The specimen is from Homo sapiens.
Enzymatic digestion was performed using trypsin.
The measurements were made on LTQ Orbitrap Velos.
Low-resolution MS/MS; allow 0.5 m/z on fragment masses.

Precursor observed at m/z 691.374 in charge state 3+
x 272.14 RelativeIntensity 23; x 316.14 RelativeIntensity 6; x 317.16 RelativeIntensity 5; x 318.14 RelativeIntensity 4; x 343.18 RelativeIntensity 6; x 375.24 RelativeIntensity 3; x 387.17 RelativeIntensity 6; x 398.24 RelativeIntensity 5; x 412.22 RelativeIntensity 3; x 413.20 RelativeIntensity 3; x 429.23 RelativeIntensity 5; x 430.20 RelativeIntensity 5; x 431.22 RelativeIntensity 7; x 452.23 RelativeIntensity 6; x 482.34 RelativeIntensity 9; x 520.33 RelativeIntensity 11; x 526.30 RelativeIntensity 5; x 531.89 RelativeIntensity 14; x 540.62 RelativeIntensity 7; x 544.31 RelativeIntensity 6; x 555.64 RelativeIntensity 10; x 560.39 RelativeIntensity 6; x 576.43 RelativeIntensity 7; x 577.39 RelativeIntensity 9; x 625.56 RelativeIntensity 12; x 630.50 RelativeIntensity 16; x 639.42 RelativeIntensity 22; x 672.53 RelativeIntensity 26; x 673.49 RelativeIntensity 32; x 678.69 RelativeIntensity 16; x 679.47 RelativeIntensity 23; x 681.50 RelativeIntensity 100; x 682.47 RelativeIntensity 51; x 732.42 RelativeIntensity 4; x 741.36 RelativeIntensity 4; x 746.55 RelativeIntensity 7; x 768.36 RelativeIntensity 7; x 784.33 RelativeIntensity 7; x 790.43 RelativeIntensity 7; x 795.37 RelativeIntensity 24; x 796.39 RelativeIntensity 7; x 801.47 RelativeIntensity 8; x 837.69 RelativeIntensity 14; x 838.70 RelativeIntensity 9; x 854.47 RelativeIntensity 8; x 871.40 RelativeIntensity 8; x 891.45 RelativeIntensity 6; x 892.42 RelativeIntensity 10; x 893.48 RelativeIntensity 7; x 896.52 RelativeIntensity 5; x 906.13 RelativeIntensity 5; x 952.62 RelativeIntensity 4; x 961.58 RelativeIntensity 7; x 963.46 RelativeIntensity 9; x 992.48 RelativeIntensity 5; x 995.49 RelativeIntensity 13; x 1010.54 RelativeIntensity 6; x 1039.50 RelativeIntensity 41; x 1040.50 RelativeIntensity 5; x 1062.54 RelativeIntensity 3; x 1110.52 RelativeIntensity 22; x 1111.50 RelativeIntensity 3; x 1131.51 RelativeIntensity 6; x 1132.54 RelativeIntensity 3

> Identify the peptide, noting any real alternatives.
R[Label:13C(6)]QM[Oxidation]ASQAPAVNTLTESTLK[Label:2H(4)]
Chance of being right: 0.95
Lower-ranked matches: -

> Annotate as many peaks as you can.
452.23 y_4; 896.52 y_8; 1010.54 y_9; 555.64 y_10++; 891.45 y_17++; 892.42 b_8; 963.46 b_9; 482.34 b_9++; 1062.54 b_10; 531.89 b_10++; 746.55 b_14++; 854.47 b_16++; 961.58 b_18++; 630.50 b_12-H2O++ or y_12-H2O++; 639.42 b_12++ or y_12++; 795.37 b_7 or y_7; 893.48 b_8 iso1

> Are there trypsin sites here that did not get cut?
No missed cleavages.

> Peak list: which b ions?
b8, b9, b10, b14, b16 and b18.